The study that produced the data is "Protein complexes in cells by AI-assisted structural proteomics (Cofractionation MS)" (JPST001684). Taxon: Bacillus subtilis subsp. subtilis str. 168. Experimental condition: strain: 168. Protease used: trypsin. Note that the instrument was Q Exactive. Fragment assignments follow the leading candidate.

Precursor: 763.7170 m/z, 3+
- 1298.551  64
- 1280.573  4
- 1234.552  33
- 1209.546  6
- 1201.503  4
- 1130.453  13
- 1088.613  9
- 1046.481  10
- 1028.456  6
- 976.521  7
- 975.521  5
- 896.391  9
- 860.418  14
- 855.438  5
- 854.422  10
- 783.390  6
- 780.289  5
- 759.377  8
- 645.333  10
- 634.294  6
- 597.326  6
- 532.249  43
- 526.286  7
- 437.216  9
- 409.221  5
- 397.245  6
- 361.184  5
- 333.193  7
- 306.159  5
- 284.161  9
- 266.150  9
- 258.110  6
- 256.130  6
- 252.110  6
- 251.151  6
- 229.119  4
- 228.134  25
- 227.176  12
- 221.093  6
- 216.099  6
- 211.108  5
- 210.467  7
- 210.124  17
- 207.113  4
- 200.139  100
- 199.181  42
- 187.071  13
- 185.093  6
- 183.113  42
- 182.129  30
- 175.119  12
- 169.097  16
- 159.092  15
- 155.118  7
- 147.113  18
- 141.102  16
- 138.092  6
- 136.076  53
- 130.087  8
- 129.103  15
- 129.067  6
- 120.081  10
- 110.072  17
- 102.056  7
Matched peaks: y1 = 175.119 | y3 = 361.184 | y5 = 532.249 | y6 = 645.333 | y7 = 759.377 | y8 = 860.418 | y10 = 1046.481 | y11 = 1209.546 | b2 = 227.176 | a2 = 199.181 | internal-EAG = 258.110 | internal-PSV-H2O = 266.150 | internal-PSV = 284.161 | internal-IPSV = 397.245 | internal-PSVLE = 526.286 | internal-PSVLEA = 597.326 | Imm-E = 102.056 | Imm-Y = 136.076
Best hit: LIPSVLEAGEAYGETNIGNGER (0.90)
PTMs: none
Calculated mass: 2288.1285 Da
Explained intensity: 30%
Bonds covered: 9 of 21
Residues whose order the peaks leave open: P3-A11, G13-E14, G18-N19, G20-E21